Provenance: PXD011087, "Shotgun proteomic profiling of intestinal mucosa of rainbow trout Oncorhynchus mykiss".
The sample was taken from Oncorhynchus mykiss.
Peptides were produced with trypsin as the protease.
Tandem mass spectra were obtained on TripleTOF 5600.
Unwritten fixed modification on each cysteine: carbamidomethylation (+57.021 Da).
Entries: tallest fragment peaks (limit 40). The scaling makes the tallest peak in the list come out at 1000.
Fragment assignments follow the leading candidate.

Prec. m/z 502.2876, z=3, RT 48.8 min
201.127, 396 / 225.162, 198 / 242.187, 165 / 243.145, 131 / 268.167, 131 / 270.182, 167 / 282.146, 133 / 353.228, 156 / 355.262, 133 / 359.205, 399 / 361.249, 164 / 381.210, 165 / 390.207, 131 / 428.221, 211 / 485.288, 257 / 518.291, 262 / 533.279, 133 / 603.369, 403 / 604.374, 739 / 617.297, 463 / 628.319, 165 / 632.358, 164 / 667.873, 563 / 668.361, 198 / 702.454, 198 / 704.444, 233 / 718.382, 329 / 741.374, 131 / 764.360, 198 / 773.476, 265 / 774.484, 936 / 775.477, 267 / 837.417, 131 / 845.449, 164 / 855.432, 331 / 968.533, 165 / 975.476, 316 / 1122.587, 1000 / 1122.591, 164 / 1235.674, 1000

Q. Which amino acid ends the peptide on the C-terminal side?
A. The residue is lysine (K).

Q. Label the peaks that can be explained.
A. 718.382 -> y_6, 855.432 -> y_7 +H, 428.221 -> y_7++, 968.533 -> y_8 +L, 533.279 -> y_9++ +P, 1122.591 -> y_10 +G, 1235.674 -> y_11 +L, 667.873 -> y_12++ +V, 270.182 -> b_3 +GLV, 837.417 -> y_7-H2O, 242.187 -> a_3, 268.167 -> int(LGP)

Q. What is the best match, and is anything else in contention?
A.
#1 GLVLGPLHTVQQDK	0.99

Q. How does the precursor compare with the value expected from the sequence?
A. By calculation the m/z is 502.2876, which means an error of 0.0 ppm.

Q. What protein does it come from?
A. Glycosyl hydrolase family 13 catalytic domain-containing protein (LOC110500797, A0A8C7RM89), residues 143 to 156.

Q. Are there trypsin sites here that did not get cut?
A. No.